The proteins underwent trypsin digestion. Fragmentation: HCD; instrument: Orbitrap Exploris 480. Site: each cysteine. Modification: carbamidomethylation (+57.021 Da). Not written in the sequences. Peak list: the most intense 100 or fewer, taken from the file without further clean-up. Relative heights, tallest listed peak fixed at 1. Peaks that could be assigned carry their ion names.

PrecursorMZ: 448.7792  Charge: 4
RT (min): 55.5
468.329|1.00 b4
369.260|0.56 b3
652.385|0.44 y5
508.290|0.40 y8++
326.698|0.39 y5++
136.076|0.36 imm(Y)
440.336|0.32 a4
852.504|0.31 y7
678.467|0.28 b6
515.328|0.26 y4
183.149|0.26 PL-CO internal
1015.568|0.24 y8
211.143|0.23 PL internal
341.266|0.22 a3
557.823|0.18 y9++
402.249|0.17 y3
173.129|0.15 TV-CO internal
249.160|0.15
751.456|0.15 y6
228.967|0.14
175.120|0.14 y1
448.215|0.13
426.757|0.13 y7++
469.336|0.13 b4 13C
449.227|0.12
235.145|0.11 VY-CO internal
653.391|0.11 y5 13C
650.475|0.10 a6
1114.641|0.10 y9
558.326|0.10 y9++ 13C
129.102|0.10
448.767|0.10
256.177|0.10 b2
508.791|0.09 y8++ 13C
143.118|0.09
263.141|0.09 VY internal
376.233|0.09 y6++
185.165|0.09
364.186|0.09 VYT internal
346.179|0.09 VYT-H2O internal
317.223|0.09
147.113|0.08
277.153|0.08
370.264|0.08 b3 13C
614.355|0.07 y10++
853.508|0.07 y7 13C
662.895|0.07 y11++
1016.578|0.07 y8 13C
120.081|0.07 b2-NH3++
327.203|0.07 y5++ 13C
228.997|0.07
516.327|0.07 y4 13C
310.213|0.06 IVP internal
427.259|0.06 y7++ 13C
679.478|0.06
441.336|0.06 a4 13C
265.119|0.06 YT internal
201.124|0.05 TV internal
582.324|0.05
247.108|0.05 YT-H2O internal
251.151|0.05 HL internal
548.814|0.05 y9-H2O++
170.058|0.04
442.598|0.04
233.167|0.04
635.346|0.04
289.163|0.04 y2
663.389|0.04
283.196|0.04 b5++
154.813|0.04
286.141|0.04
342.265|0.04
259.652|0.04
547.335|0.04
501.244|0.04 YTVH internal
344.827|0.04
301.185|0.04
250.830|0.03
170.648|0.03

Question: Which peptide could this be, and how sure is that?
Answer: RVIVPLVYTVHLLNR
Assignment confidence: 99%
Next best: -

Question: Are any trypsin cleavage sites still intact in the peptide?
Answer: It contains 1, located after R1.